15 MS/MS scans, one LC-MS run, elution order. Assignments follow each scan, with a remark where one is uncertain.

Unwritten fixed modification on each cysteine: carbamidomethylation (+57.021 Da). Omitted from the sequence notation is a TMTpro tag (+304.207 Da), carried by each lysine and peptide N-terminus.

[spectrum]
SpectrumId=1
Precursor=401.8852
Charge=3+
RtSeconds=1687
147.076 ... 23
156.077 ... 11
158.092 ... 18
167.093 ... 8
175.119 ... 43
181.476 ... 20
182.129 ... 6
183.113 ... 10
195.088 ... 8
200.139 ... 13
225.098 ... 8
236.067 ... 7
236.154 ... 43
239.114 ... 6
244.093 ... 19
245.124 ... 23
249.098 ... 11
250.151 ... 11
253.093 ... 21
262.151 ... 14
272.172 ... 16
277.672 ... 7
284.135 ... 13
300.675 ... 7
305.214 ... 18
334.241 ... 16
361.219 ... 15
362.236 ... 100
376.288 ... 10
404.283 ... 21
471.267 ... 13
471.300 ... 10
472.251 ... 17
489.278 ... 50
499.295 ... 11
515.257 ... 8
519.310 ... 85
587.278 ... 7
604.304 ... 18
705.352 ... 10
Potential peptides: {"GHTN[Deamidated]QVSR": "very strong"}
Intensity explained: 55%
Fragment annotation: 158.09: y1-NH3; 175.12: y1; 239.11: int HT; 244.09: int N[Deamidated]Q; 245.12: y2-NH3; 250.15: b2++; 262.15: y2; 300.68: b3++; 305.21: cleaved tag; 334.24: a1; 361.22: y3; 362.24: b1; 471.27: y4-H2O; 471.30: a2; 472.25: y4-NH3; 489.28: y4; 499.30: b2; 587.28: y5-NH3; 604.30: y5; 705.35: y6

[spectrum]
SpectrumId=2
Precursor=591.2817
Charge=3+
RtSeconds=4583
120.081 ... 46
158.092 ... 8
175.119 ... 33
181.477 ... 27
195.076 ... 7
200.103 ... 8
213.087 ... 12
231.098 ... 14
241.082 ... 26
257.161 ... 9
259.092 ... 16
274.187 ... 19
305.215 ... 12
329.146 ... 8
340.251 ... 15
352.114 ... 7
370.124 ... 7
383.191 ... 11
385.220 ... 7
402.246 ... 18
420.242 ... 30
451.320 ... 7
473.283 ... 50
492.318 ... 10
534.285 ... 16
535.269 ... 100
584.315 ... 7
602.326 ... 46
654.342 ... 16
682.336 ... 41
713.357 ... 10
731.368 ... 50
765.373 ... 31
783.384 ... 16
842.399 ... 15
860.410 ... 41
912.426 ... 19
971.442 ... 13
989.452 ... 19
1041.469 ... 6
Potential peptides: {"N[Deamidated]DFTEEEEAQVR": "very strong"}
Intensity explained: 87%
Fragment annotation: 120.08: F immonium; 158.09: y1-NH3; 175.12: y1; 200.10: int AQ; 213.09: int TE-H2O; 231.10: int TE; 241.08: int EE-H2O; 257.16: y2-NH3; 259.09: int EE; 274.19: y2; 305.22: cleaved tag; 329.15: int EAQ; 385.22: y3-NH3; 402.25: y3; 420.24: b1; 473.28: y4; 535.27: b2; 584.32: y5-H2O; 602.33: y5; 654.34: a3; 682.34: b3; 713.36: y6-H2O; 731.37: y6; 765.37: b4-H2O; 783.38: b4; 842.40: y7-H2O; 860.41: y7; 912.43: b5; 971.44: y8-H2O; 989.45: y8; 1041.47: b6

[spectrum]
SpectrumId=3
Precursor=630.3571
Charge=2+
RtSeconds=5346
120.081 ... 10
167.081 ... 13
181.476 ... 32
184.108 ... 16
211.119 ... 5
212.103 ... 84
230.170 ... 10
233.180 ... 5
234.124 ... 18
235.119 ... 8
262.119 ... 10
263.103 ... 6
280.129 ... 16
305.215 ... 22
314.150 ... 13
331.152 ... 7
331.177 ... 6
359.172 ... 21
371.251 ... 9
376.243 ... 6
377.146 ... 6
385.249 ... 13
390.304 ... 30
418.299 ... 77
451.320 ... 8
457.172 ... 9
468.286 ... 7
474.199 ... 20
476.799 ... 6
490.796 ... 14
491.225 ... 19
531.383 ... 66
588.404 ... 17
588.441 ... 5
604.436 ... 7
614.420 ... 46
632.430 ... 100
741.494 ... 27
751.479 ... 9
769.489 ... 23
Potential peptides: {"IITHPNFN": "strong"}
Intensity explained: 79%
From protein: Trypsin (P00761)
Specificity: one end was not made by the enzyme
Fragment annotation: 120.08: F immonium; 184.11: int PN-CO; 212.10: int PN; 235.12: int HP; 262.12: y2-H2O; 263.10: y2-NH3; 280.13: y2; 305.22: cleaved tag; 359.17: int PNF; 376.24: b4-H2O++; 377.15: y3-NH3; 385.25: b4++; 390.30: a1; 418.30: b1; 474.20: y4-NH3; 490.80: b6++; 491.23: y4; 531.38: b2; 604.44: a3; 614.42: b3-H2O; 632.43: b3; 741.49: a4; 751.48: b4-H2O; 769.49: b4

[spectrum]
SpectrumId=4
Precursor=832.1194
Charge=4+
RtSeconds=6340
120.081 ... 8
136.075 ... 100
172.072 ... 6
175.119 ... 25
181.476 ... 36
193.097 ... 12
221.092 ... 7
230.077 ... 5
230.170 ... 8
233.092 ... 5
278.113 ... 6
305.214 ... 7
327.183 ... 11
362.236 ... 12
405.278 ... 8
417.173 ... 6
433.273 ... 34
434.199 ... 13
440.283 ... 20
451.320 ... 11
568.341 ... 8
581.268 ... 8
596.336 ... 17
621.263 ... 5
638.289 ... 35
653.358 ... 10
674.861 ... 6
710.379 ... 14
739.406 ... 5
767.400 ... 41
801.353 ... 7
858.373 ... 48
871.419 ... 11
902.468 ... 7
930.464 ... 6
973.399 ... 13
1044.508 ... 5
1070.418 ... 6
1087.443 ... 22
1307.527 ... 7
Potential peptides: {"GAYGGGYGGYDDYGGYNDGYGFGSDRFGR with an M+1 precursor": "strong"}
Intensity explained: 55%
Fragment annotation: 120.08: F immonium; 136.08: Y immonium; 172.07: int GGG; 175.12: y1; 193.10: int YG-CO; 221.09: int YG; 230.08: int ND; 278.11: int YN; 305.21: cleaved tag; 362.24: b1; 405.28: a2; 433.27: b2; 568.34: a3; 596.34: b3; 653.36: b4; 710.38: b5; 739.41: a6; 767.40: b6; 902.47: a7; 930.46: b7; 1044.51: b9

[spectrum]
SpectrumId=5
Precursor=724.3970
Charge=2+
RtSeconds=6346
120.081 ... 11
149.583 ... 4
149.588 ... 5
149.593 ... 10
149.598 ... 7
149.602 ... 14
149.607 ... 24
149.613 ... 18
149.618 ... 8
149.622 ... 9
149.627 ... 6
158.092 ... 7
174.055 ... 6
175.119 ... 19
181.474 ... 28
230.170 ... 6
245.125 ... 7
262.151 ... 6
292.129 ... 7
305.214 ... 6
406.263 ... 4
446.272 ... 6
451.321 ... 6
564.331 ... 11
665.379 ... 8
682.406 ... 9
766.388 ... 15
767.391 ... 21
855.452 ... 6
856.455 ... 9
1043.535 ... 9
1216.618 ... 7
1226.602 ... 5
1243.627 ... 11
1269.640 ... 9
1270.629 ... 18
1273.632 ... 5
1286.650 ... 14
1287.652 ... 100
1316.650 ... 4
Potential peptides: {"TSATW[Trp->Kynurenin]FALSR": "strong"}
Intensity explained: 22%
From protein: Sodium/potassium-transporting ATPase subunit alpha-1 (Atp1a1, Q8VDN2)
Fragment annotation: 120.08: F immonium; 158.09: y1-NH3; 175.12: y1; 245.13: y2-NH3; 262.15: y2; 305.21: cleaved tag; 406.26: b1; 446.27: y4; 564.33: b3; 665.38: b4; 766.39: y6-NH3; 855.45: b5

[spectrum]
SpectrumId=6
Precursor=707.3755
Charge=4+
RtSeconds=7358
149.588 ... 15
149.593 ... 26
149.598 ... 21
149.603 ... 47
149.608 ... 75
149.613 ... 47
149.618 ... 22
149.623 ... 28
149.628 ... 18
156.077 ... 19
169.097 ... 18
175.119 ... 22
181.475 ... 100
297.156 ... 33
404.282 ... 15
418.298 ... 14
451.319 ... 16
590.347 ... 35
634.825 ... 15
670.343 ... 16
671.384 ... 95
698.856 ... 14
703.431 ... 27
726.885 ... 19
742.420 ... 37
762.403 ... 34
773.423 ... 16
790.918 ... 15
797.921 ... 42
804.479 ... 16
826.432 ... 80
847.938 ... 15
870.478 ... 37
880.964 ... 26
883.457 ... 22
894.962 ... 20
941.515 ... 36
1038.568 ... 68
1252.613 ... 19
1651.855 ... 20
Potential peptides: unknown

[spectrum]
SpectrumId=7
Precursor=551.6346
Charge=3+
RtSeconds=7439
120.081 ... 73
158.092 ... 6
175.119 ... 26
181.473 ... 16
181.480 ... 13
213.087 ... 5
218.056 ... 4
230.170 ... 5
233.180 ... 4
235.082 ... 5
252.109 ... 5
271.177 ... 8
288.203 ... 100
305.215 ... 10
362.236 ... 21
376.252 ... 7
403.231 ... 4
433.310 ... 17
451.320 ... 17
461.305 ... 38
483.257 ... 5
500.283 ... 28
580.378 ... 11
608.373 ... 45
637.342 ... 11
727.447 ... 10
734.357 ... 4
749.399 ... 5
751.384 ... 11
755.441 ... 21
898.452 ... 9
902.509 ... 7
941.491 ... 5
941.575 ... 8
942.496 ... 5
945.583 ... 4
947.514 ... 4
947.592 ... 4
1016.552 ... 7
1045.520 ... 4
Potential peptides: {"GVFFFNHPDLR": "very strong"}
Intensity explained: 82%
From protein: NADH dehydrogenase [ubiquinone] iron-sulfur protein 3, mitochondrial (Ndufs3, Q9DCT2)
Specificity: one end was not made by the enzyme
Fragment annotation: 120.08: F immonium; 158.09: y1-NH3; 175.12: y1; 213.09: int PD; 252.11: int NH; 271.18: y2-NH3; 288.20: y2; 305.22: cleaved tag; 362.24: b1; 403.23: y3; 433.31: a2; 461.31: b2; 483.26: y4-NH3; 500.28: y4; 580.38: a3; 608.37: b3; 637.34: y5; 727.45: a4; 734.36: y6-NH3; 751.38: y6; 755.44: b4; 898.45: y7; 902.51: b5; 1016.55: b6; 1045.52: y8

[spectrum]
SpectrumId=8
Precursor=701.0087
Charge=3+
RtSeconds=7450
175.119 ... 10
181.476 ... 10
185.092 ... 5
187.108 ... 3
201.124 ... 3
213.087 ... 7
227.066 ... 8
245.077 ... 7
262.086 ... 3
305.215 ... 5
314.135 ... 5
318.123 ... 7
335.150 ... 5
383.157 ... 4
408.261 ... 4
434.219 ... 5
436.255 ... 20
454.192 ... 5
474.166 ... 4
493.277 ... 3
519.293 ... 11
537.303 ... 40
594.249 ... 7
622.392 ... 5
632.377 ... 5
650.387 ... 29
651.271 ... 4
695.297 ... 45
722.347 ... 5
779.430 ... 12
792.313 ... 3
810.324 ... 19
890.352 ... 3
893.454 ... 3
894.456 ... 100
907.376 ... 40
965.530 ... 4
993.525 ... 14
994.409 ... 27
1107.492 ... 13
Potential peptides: {"MTIEDVLSPDTCVCR with an M+1 precursor": "very strong"}
Intensity explained: 94%
From protein: G-patch domain and KOW motifs-containing protein (Gpkow, Q56A08)
Fragment annotation: 175.12: y1; 185.09: int SP; 201.12: int LS; 213.09: int PD; 227.07: int ED-H2O; 245.08: int ED; 262.09: int TC; 305.22: cleaved tag; 314.14: int PDT; 318.12: y2-NH3; 335.15: y2; 408.26: a1; 434.22: y3; 436.26: b1; 454.19: y7++; 474.17: int PDTC; 519.29: b2-H2O; 537.30: b2; 594.25: y4; 622.39: a3; 632.38: b3-H2O; 650.39: b3; 695.30: y5; 779.43: b4; 792.31: y6-H2O; 810.32: y6; 890.35: y7-NH3; 894.46: b5; 907.38: y7; 965.53: a6; 993.53: b6; 994.41: y8; 1107.49: y9

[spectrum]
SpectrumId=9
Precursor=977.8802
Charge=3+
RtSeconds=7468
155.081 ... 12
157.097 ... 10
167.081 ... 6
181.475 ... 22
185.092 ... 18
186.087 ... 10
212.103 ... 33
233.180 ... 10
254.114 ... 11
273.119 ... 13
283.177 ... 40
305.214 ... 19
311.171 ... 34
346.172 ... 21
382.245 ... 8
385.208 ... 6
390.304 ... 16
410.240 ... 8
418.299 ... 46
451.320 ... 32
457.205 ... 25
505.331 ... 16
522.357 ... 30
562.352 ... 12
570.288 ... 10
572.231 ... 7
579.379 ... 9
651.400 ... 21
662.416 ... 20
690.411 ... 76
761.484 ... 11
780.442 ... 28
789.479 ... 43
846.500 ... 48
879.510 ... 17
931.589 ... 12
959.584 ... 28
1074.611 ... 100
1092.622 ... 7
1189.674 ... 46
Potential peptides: {"ISGQVGLDPSSGQLVPGGVVEEAK": "very strong"}
Intensity explained: 86%
From protein: 2-iminobutanoate/2-iminopropanoate deaminase (Rida, P52760)
Specificity: one end was not made by the enzyme
Fragment annotation: 155.08: int PG; 157.10: int VG; 167.08: int PS-H2O; 185.09: int PS; 186.09: int GQ; 212.10: int PGG; 273.12: int SGQ; 305.21: cleaved tag; 311.17: int VPGG; 385.21: int VGLD; 390.30: a1; 410.24: int PGGVV; 418.30: b1; 451.32: y1; 457.21: int PSSGQ; 505.33: b2; 522.36: y2; 562.35: b3; 570.29: int PSSGQL; 651.40: y3; 662.42: a4; 690.41: b4; 761.48: a5; 780.44: y4; 789.48: b5; 846.50: b6; 879.51: y5; 931.59: a7; 959.58: b7; 1074.61: b8; 1092.62: y8; 1189.67: y9

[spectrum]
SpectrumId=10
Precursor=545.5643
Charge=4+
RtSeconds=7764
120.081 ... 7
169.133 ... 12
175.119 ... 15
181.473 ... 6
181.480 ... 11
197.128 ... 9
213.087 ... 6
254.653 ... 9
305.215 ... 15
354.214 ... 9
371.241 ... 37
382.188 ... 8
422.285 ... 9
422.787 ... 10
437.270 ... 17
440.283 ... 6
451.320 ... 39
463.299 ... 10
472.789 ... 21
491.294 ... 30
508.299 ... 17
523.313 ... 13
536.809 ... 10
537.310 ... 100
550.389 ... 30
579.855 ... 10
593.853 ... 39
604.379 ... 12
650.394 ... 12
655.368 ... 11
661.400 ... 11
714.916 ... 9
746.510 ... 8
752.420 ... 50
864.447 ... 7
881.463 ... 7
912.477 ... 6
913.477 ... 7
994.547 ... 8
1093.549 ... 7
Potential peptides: {"WIGSETDLEPPVVK with an M+1 precursor": "very strong"}
Intensity explained: 27%
Fragment annotation: 305.22: cleaved tag; 422.29: y5++; 422.79: y5++ isotope; 451.32: y1; 463.30: a1; 491.29: b1; 550.39: y2; 604.38: b2; 661.40: b3; 746.51: y4; 1093.55: b7

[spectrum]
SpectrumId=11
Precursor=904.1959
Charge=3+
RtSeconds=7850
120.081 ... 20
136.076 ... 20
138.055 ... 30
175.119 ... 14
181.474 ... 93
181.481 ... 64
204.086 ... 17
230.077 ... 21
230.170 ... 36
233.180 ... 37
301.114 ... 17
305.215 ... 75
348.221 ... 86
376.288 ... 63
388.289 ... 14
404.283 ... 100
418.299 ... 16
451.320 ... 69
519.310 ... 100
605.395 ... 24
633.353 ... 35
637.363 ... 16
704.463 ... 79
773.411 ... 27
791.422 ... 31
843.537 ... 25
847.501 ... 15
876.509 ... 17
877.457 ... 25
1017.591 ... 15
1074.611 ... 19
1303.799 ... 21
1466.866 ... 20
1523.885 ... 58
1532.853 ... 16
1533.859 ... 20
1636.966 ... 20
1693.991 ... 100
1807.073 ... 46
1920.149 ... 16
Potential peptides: {"VN[Deamidated]NASLIGLGYTQTLRPGVK": "very strong"}
Intensity explained: 65%
Fragment annotation: 136.08: Y immonium; 230.08: int N[Deamidated]N; 301.11: int N[Deamidated]NA; 305.22: cleaved tag; 376.29: a1; 404.28: b1; 451.32: y1; 519.31: b2; 633.35: b3; 704.46: y4; 773.41: b5-H2O; 791.42: b5; 843.54: y5-NH3; 847.50: y13++; 1017.59: b7; 1074.61: b8; 1303.80: y9; 1466.87: y10; 1523.89: y11; 1636.97: y12; 1693.99: y13; 1807.07: y14; 1920.15: y15

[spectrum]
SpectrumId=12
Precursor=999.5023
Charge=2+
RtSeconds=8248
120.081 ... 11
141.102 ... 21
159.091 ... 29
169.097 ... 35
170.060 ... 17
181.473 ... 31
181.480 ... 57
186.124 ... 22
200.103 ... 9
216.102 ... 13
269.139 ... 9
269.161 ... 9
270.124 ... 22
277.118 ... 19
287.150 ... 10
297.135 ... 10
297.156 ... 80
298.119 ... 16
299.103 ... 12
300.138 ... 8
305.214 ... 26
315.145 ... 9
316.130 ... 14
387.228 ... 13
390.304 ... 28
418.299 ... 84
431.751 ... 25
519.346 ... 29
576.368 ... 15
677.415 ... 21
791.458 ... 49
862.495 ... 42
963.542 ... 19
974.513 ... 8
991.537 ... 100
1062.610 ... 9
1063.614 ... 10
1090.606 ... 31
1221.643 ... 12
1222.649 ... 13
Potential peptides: {"ITGTNAEVMPAQWEF": "very strong"}
Intensity explained: 76%
Specificity: one end was not made by the enzyme
Fragment annotation: 120.08: F immonium; 141.10: int PA-CO; 159.09: W immonium; 169.10: int PA; 200.10: int AQ; 277.12: y2-H2O; 287.15: int QW-CO; 297.16: int PAQ; 298.12: int WE-H2O; 300.14: int MPA; 305.21: cleaved tag; 315.15: int QW; 316.13: int WE; 390.30: a1; 418.30: b1; 519.35: b2; 576.37: b3; 677.42: b4; 791.46: b5; 862.50: b6; 963.54: a7; 974.51: b7-NH3; 991.54: b7; 1062.61: a8; 1063.61: a8 isotope; 1090.61: b8; 1221.64: b9; 1222.65: b9 isotope

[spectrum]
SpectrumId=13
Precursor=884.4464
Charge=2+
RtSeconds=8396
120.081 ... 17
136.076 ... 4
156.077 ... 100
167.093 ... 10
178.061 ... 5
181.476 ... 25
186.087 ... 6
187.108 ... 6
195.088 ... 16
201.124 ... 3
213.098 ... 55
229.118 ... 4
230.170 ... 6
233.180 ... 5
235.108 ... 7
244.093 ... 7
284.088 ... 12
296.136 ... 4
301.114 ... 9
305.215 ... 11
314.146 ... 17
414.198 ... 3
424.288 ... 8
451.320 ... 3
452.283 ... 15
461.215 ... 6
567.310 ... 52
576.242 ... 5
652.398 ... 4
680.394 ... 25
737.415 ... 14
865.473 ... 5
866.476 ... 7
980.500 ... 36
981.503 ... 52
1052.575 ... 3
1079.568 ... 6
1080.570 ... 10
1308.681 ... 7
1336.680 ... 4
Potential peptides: {"FDLGQDVIDFTGH": "very strong"}
Intensity explained: 72%
Specificity: one end was not made by the enzyme
Fragment annotation: 120.08: F immonium; 156.08: y1; 186.09: int GQ; 195.09: y2-H2O; 201.12: int DL-CO; 213.10: y2; 229.12: int DL; 244.09: int QD; 296.14: y3-H2O; 301.11: int GQD; 305.22: cleaved tag; 314.15: y3; 414.20: int DLGQ; 424.29: a1; 452.28: b1; 461.22: y4; 567.31: b2; 576.24: y5; 652.40: a3; 680.39: b3; 737.42: b4; 865.47: b5; 980.50: b6; 1079.57: b7

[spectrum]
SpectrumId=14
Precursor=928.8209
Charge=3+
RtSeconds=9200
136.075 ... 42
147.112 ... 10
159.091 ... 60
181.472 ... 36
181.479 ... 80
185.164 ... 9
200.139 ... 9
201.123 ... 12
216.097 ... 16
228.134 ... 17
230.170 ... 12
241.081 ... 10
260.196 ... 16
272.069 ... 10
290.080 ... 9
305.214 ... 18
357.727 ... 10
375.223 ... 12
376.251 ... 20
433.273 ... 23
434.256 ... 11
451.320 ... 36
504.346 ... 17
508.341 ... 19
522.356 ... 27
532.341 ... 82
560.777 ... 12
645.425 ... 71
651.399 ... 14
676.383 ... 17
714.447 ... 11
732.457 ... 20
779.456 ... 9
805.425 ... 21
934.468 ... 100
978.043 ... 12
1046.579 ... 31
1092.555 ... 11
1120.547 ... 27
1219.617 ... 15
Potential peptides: {"ELEEEWVIVSDEEIQEAK with an M+1 precursor": "very strong"}
Intensity explained: 38%
From protein: Ankyrin-2 (Ank2, Q8C8R3)
Fragment annotation: 159.09: W immonium; 305.21: cleaved tag; 434.26: b1; 451.32: y1; 504.35: y2-H2O; 522.36: y2; 651.40: y3; 676.38: b3; 779.46: y4; 805.43: b4; 934.47: b5; 1092.56: a6; 1120.55: b6; 1219.62: b7

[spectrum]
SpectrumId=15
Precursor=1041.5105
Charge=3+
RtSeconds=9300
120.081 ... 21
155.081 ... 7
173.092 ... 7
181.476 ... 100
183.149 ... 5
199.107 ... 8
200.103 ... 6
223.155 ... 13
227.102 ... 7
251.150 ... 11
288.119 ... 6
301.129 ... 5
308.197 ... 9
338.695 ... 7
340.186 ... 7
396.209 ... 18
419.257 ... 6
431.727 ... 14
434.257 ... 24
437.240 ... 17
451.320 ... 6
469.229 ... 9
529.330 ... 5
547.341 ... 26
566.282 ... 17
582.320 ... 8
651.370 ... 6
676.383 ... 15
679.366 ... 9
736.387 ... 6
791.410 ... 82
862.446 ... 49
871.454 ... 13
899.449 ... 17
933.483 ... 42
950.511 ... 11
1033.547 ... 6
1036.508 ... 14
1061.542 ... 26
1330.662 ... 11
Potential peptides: {"EIEDAAQFATADPEPPLEELGYHIY": "strong"}
Intensity explained: 66%
Specificity: one end was not made by the enzyme
Fragment annotation: 120.08: F immonium; 155.08: int AT-H2O; 173.09: int AT; 199.11: int PE-CO; 200.10: int AQ; 223.16: int HI-CO; 227.10: int PE; 251.15: int HI; 288.12: int TAD; 301.13: int YH; 308.20: int PPL; 340.19: int PLE; 434.26: b1; 437.24: int EPPL; 469.23: int PLEE; 529.33: b2-H2O; 547.34: b2; 566.28: int PPLEE; 676.38: b3; 679.37: int PPLEEL; 791.41: b4; 862.45: b5; 933.48: b6; 1033.55: a7; 1061.54: b7; 1330.66: y11

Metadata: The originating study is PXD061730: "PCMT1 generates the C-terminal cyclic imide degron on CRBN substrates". Species listed for the study: Homo sapiens and Mus musculus. The study tests whether the enzyme PCMT1 forms the C-terminal cyclic imide degron recognised by cereblon (CRBN), and how PCMT1 and CRBN regulate substrates such as GLUL and PPA1. The deposited runs are high-pH fractions of one TMT-multiplexed proteome of hippocampus from wild-type and Crbn knockout mice, with 4 mice per genotype. Urea lysis, reduction and alkylation, methanol-chloroform precipitation, Lys-C/trypsin digestion, TMTpro 16-plex labelling, high-pH reverse-phase fractionation into 20 pooled fractions, LC-MS/MS on an Orbitrap Eclipse. Sample conditions: run type: fraction series; material: hippocampus; tmt channels: wild type and Crbn knockout mice (4 each); fraction: 7. The proteins underwent trypsin digestion. Acquisition details: instrument Orbitrap Eclipse, fragmentation HCD.